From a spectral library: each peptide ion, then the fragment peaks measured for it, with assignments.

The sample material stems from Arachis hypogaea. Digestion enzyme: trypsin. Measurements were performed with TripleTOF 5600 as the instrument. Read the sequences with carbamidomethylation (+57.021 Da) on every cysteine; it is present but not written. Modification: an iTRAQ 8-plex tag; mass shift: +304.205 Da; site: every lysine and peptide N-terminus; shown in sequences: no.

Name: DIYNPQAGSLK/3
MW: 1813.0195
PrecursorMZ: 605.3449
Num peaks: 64
110.069 5
129.102 3
130.046 3
136.074 26 imm(Y)
141.101 4
143.098 14
145.102 15
145.113 3
161.109 6
163.093 4
163.109 6
167.082 3
187.123 4
188.105 3
188.146 3
189.088 3
195.074 4
198.121 4
201.179 38
203.186 3
219.190 24
226.115 25
233.129 4
278.111 5 int YN
297.156 5 int PQA
305.212 9 whole tag
340.170 3
404.281 4
419.238 4
420.239 100 b1
421.225 3
421.260 3
451.293 3
451.317 34 y1
461.313 3
491.273 5
492.289 4
505.324 9 a2
533.323 42 b2
562.336 3
564.401 7 y2
608.369 4
651.419 4
668.394 9 a3
696.362 5
696.389 25 b3
696.421 4
697.377 4
708.455 14 y4
708.482 9
765.404 3
766.425 4
779.463 4
779.494 11 y5
779.527 5
782.436 4 a4
810.428 57 b4
810.469 11
811.450 11
843.495 5
890.533 3
907.489 3 b5
1004.595 4 y7
1018.507 5 b6-NH3
Match confidence: very high, 99%

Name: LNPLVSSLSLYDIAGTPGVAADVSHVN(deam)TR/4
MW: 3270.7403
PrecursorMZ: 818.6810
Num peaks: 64
110.067 8
136.072 27
145.097 10
155.077 22
158.089 8 y1-NH3
166.100 8
173.124 15
175.114 18
201.123 14 int SL
201.176 11
203.183 8
219.192 7
254.145 16
255.083 8
270.142 15
276.166 100 y2
279.094 10
289.153 9
315.198 13
323.227 7
325.189 7
357.176 12 int DIAG
391.185 8
391.200 13 y3
392.168 9
392.187 8
418.210 7
418.290 18 b1
451.313 7
490.275 9
504.346 8 a2
532.333 90 b2
532.355 27
533.313 8
624.321 11
624.338 8
627.323 7 y5
629.390 9 b3
714.349 8 y6
714.458 8
742.468 16
742.474 33 b4
813.413 9 y7
813.438 10
841.534 18
841.541 18 b5
841.555 12
841.571 10
928.472 11
928.593 11 b6
997.579 9 b7-H2O
998.623 7
999.501 11 y9
1015.619 7 b7
1048.498 9
1070.507 21 y10
1070.539 13
1197.744 11
1226.638 15
1323.655 9
1323.663 16 y13
1323.681 13
1323.725 31
1481.745 9 y15
Match confidence: very high, 99%

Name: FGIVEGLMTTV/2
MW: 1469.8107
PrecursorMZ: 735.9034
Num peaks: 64
104.050 15
147.109 11
173.126 8
175.103 9
175.116 13
185.090 30
201.116 9
201.127 9 y2-H2O
201.181 21
203.100 27
215.083 23
219.132 53 y2
219.191 21
225.122 24
229.120 16
233.095 8
243.135 18
255.087 71
259.092 10
284.160 15
286.137 12 int VEG
305.206 12
316.146 11
361.230 9
386.133 12
451.312 14
452.278 48 b1
454.258 18
509.301 56 b2
594.389 24 a3
622.370 23
622.394 93 b3
668.370 19
693.452 10
721.448 54 b4
721.469 21
767.505 9
850.475 10
850.498 33 b5
850.505 10
850.522 23
906.550 9
907.512 100 b6
907.534 92
907.556 40
908.499 16
911.537 16
977.057 15
992.593 11
992.625 16
1020.594 13
1020.597 92 b7
1020.628 84
1021.651 19
1151.605 13
1151.644 31 b8
1151.692 13
1234.708 17
1252.712 9 b9
1280.741 9
1434.807 16
1595.890 19
1708.960 15
1822.006 18
Match confidence: very high, 99%